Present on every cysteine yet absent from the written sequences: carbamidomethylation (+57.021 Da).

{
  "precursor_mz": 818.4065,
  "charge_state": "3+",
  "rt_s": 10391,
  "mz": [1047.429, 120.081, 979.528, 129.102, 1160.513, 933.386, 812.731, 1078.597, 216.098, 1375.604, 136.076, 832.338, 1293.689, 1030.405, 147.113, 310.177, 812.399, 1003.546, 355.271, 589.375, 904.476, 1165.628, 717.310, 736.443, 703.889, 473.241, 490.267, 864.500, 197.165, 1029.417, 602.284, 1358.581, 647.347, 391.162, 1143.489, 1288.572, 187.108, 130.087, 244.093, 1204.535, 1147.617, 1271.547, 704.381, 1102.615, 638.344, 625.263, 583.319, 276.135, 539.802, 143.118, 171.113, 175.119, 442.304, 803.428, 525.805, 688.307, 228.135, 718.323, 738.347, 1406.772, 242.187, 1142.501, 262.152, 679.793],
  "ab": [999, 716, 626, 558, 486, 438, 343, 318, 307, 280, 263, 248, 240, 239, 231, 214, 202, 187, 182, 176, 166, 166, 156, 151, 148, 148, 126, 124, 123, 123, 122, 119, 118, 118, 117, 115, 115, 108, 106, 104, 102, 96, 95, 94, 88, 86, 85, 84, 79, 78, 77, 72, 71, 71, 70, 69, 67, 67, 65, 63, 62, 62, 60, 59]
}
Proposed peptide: KILSFFQDVSQLNTDDEYYK, probability 99%
Mods: none; Error: +7.3 ppm; Share of listed intensity explained: 88%; Stretches of unproven order: K1-I2
Annotated peaks: Imm-F 120.08 | y1-H2O 129.10 | y1-NH3 130.09 | Imm-Y 136.08 | y1 147.11 | internal-VS 187.11 | internal-SQ 216.10 | internal-LN 228.14 | b2 242.19 | internal-QD 244.09 | internal-FQ 276.14 | y2 310.18 | b3 355.27 | internal-FQD 391.16 | b4 442.30 | y3 473.24 | b8²⁺ 490.27 | b9²⁺ 539.80 | b10²⁺ 583.32 | b5 589.38 | y4 602.28 | b11-H2O²⁺ 638.34 | b11²⁺ 647.35 | y11-NH3²⁺ 679.79 | y11²⁺ 688.31 | b12²⁺ 703.89 | y5 717.31 | b6 736.44 | p-H2O³⁺ 812.40 | p-NH3³⁺ 812.73 | y6 832.34 | b7 864.50 | y7 933.39 | b8 979.53 | y8-H2O 1029.42 | y8-NH3 1030.41 | y8 1047.43 | b9 1078.60 | y9-H2O 1142.50 | y9-NH3 1143.49 | b10-H2O 1147.62 | y9 1160.51 | b10 1165.63 | y10-NH3 1271.55 | y10 1288.57 | b11 1293.69 | y11-NH3 1358.58 | y11 1375.60 | b12 1406.77

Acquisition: This sample is of Bombyx mori origin. Recorded for this sample: extract: HILIC glycopeptide enrichment, trypsin in-solution digest. Proteolysis: trypsin. Which instrument and fragmentation? Q Exactive HF and HCD.